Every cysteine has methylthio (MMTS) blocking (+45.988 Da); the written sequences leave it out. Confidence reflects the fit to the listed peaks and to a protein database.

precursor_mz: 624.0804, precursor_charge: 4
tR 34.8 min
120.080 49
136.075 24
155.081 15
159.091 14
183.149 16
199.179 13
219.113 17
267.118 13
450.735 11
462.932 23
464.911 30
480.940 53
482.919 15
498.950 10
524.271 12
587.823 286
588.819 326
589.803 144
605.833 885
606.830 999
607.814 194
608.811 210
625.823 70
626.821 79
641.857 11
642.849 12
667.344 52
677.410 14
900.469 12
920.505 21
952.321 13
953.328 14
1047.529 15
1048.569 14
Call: LIHHDQVGFIPGMQGWFNIRK
Assignment confidence: 0.90
Modified residues: none
Calculated monoisotopic mass: 2492.2899 Da
Mass error: +1.0 ppm
Protein: LINE-1 retrotransposable element ORF2 protein (O00370)
Position in protein: 558-578
Taxon: Homo sapiens
Order not fixed by the main ion series: L1-G8, P11-M13, G15-W16, F17-K21
Fragment assignments: 677.41 [y5], 920.51 [y7], 1048.57 [y8], 667.34 [y11 2+], 482.92 [y12 3+], 900.47 [b8], 450.74 [b8 2+], 1047.53 [b9], 524.27 [b9 2+], 199.18 [a2], 120.08 [imm F], 159.09 [imm W]

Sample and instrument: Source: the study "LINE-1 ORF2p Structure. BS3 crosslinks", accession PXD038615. The sample was obtained from Homo sapiens. Purified recombinant human LINE-1 ORF2p was cross-linked with the reagent BS3 to obtain distance restraints for structural modelling. Full-length ORF2p was cross-linked at different BS3 amounts or times. Experimental condition: material: purified full-length ORF2p protein; treatment: BS3 cross-linker. For digestion, trypsin was used. For these measurements the instrument was Orbitrap Exploris 480 and fragmentation was done by HCD.